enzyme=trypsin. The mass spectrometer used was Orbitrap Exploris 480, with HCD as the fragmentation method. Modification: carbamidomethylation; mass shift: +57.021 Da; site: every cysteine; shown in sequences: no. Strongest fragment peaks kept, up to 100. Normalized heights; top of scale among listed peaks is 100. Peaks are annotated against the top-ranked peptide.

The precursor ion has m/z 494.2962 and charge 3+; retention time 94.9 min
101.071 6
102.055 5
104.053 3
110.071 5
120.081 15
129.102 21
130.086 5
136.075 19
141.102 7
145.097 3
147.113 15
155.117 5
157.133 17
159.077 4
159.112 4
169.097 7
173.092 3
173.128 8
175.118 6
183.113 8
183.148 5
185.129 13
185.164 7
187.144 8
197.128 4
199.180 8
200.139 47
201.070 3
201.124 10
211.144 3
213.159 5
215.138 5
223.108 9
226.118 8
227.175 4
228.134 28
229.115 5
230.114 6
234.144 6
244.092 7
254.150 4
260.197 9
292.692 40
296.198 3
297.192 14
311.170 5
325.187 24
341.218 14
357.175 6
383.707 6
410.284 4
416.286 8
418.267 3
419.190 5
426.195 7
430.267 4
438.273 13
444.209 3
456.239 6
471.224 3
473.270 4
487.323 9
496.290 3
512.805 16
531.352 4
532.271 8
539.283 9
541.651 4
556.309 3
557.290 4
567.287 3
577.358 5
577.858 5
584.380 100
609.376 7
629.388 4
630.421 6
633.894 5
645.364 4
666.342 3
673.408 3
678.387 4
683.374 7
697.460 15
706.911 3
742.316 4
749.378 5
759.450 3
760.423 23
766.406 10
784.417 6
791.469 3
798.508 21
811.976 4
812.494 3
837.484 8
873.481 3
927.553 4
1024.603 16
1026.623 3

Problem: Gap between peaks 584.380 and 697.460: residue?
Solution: It works out to 113.080, which fits leucine or isoleucine (L/I) (residue mass 113.084).

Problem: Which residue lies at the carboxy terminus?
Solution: Lysine, i.e. K.

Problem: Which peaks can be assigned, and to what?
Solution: imm(Q) 101.071, y1-18 129.102, y1-17 130.086, y1 147.113, a2 200.139, PAG internal 226.118, b2 228.134, y2 260.197, y6^2 292.692, PAGV internal 325.187, b3 341.218, IDQ internal 357.175, y4 416.286, PAGVL internal 438.273, DQVT internal 444.209, y5 487.323, y6 584.380, b6-17 666.342, b6 683.374, y7 697.460, b7-18 766.406, b7 784.417, y8 798.508

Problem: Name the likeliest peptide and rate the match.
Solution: NLIDQVTIPAGVLK
P(correct): 0.99

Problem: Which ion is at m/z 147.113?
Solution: m/z 147.113, ion y1, the last residue (K), charge 1+.

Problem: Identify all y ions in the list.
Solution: y1, y2, y4, y5, y6, y7 and y8.

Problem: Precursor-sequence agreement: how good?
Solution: m/z calculated: 494.2960. Resulting error: +0.5 ppm.

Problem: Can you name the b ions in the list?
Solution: b2, b3, b6 and b7.